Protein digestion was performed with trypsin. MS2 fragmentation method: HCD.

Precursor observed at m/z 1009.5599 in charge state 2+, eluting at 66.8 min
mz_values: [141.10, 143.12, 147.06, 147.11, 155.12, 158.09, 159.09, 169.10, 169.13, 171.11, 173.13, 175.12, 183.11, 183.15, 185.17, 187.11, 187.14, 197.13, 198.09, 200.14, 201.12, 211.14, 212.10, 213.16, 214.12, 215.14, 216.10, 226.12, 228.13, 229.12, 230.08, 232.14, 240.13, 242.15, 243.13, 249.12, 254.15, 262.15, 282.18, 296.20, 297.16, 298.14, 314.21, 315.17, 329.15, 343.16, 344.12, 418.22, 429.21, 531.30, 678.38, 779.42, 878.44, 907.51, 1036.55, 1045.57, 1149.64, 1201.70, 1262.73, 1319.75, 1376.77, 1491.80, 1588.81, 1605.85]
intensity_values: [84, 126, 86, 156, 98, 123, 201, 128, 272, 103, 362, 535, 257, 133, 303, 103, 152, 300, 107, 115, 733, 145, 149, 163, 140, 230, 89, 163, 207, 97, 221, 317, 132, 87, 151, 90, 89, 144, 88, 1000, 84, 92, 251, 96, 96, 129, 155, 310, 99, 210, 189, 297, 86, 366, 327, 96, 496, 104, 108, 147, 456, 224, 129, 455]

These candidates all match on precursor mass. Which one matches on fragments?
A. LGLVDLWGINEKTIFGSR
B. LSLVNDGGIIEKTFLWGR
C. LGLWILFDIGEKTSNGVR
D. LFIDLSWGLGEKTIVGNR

Final answer: B, LSLVNDGGIIEKTFLWGR. Per candidate, the matched b and y ions number 3 for A, 16 for B, 2 for C and 2 for D.

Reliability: very strong, 99%
What each peak is: 175.12 is y1; 232.14 is y2; 418.22 is y3; 531.30 is y4; 678.38 is y5; 779.42 is y6; 907.51 is y7; 1036.55 is y8; 1149.64 is y9; 1262.73 is y10; 1319.75 is y11; 1376.77 is y12; 1491.80 is y13; 1605.85 is y14; 201.12 is b2; 314.21 is b3; 158.09 is y1-NH3; 1588.81 is y14-NH3; 183.11 is b2-H2O; 296.20 is b3-H2O; 173.13 is a2; 143.12 is GI-CO internal; 171.11 is GI internal; 185.17 is LV-CO internal; 213.16 is LV internal; 214.12 is VN internal; 215.14 is IE-CO internal; 228.13 is GGI internal; 230.08 is ND internal; 243.13 is IE internal; 249.12 is TF internal; 329.15 is VND internal; 343.16 is DGGI internal; 344.12 is NDGG internal; 159.09 is immonium W